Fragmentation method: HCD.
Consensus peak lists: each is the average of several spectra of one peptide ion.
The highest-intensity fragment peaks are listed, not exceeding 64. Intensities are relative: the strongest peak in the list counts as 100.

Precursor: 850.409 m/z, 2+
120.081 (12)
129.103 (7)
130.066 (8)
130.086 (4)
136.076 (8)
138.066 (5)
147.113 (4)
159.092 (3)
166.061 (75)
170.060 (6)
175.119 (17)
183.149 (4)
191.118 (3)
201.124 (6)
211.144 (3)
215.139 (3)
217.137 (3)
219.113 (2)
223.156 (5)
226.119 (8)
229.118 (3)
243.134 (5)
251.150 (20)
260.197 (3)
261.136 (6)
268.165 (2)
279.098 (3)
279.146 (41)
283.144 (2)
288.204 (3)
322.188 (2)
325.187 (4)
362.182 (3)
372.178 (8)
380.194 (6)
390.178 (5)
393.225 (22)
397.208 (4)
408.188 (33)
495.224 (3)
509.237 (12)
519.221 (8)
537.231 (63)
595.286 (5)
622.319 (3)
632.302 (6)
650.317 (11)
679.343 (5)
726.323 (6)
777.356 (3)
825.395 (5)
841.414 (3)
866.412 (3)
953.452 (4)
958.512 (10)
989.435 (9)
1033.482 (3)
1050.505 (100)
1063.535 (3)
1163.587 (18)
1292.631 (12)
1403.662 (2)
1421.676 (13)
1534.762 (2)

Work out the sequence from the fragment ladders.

The uncharged mass of the precursor at m/z 850.409 (2+) is 1698.803 Da.

From a start of water plus a proton (19.018), the y ions read from the C-terminal end:
y1 175.119: +156.101 = R
y2 322.188: +147.069 = F
y3 393.225: +71.037 = A
y5 595.286: +202.061 = possibly A + M, or C + V, or D + S (order not shown)
y6 726.323: +131.037 = M
y7 825.395: +99.072 = V
y8 953.452: +128.057 = Q
y9 1050.505: +97.053 = P
y10 1163.587: +113.082 = L/I
y11 1292.631: +129.044 = E
y12 1421.676: +129.045 = E
y13 1534.762: +113.086 = L/I
Last y ion to whole peptide (MH+): 165.05 = H with the terminal +27.99

Here is the b series, read from the N-terminus and starting from a proton (1.007):
b1 166.061: +165.054 = H with the terminal +27.99
b2 279.146: +113.085 = L/I
b3 408.188: +129.042 = E
b4 537.231: +129.043 = E
b5 650.317: +113.086 = L/I

Result: (+27.99)-HLEELPQVM<202.061>AFR, incomplete where a mass is shown. L is written for L/I.

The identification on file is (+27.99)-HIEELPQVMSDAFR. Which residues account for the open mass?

The gap of 202.061 is SD, calculated 202.059.
The peptide's calculated mass is 1698.804 Da.

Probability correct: 99%
Peak assignments: 120.081 imm. F | 138.066 a1 | 166.061 b1 | 175.119 y1 | 183.149 int LP-28 | 191.118 int AF-28 | 211.144 int LP | 215.139 int IE-28 | 219.113 int AF | 226.119 int PQ | 243.134 int IE | 251.150 a2 | 261.136 b2-18 | 279.146 b2 | 322.188 y2 | 325.187 int PQV | 372.178 int IEE | 380.194 a3 | 390.178 b3-18 | 393.225 y3 | 408.188 b3 | 509.237 a4 | 519.221 b4-18 | 537.231 b4 | 595.286 y5 | 622.319 a5 | 632.302 b5-18 | 650.317 b5 | 726.323 y6 | 825.395 y7 | 953.452 y8 | 1033.482 y9-17 | 1050.505 y9 | 1163.587 y10 | 1292.631 y11 | 1403.662 y12-18 | 1421.676 y12 | 1534.762 y13